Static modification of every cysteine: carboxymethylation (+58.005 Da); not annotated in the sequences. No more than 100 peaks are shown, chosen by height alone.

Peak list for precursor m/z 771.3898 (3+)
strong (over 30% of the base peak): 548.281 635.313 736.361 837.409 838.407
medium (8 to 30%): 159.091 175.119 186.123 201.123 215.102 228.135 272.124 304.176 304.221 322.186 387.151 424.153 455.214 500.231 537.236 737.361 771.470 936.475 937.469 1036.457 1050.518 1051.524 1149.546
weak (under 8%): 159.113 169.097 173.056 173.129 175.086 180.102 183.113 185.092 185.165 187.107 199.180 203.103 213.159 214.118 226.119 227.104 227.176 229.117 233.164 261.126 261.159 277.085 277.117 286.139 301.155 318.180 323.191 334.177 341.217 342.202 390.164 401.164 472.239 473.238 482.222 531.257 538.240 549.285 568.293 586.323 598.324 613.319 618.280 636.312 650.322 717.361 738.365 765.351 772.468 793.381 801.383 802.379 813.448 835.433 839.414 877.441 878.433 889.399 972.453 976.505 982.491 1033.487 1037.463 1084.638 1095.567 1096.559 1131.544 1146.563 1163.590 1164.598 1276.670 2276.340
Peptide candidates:
  GDVDILM[Oxidation]EFLLNVTTSPEFR, probability 99%
Calculated monoisotopic mass: 2311.1406 Da
Precursor mass error: +3.0 ppm
Explained intensity: 79%
Cleavages seen: 17 of 19
Order taken from the database: G1-D2, M7-E8
Fragment assignments:
- 175.119: y1
- 322.186: y2
- 226.119: y3 2+
- 548.281: y4
- 635.313: y5
- 736.361: y6
- 837.409: y7
- 936.475: y8
- 1050.518: y9
- 1163.590: y10
- 1276.670: y11
- 173.056: b2
- 272.124: b3
- 387.151: b4
- 500.231: b5
- 613.319: b6
- 889.399: b8
- 1036.457: b9
- 1149.546: b10
- 304.176: y2-H2O
- 531.257: y4-NH3
- 618.280: y5-NH3
- 1033.487: y9-NH3
- 1146.563: y10-NH3
- 482.222: b5-H2O
- 1131.544: b10-H2O
- 472.239: a5
- 173.129: int. VT-CO
- 183.113: int. VT-H2O
- 185.092: int. SP
- 186.123: int. NV-CO
- 187.107: int. DV-CO
- 199.180: int. IL-CO
- 201.123: int. VT
- 203.103: int. TT
- 214.118: int. NV
- 215.102: int. DV
- 227.104: int. PE
- 227.176: int. IL
- 228.135: int. LN
- 229.117: int. DI
- 233.164: int. FL-CO
- 261.126: int. LM[Oxidation]
- 261.159: int. FL
- 277.085: int. M[Oxidation]E
- 277.117: int. EF
- 286.139: int. TSP
- 341.217: int. LLN
- 342.202: int. DIL
- 424.153: int. M[Oxidation]EF
- 537.236: int. LM[Oxidation]EF
- 323.191: y2 13C
- 473.238: a5 13C
- 538.240: int. LM[Oxidation]EF 13C
- 549.285: y4 13C
- 636.312: y5 13C
- 737.361: y6 13C
- 738.365: y6 13C2
- 838.407: y7 13C
- 839.414: y7 13C2
- 1037.463: b9 13C
- 1051.524: y9 13C
- 1164.598: y10 13C

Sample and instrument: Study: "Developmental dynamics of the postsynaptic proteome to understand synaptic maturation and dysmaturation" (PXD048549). The study's record names Callithrix jacchus and Mus musculus. Sample conditions: health: normal; time: adult; extract: postsynaptic density fraction. For digestion, trypsin was used. Instrument and fragmentation method: Q Exactive HF-X, HCD.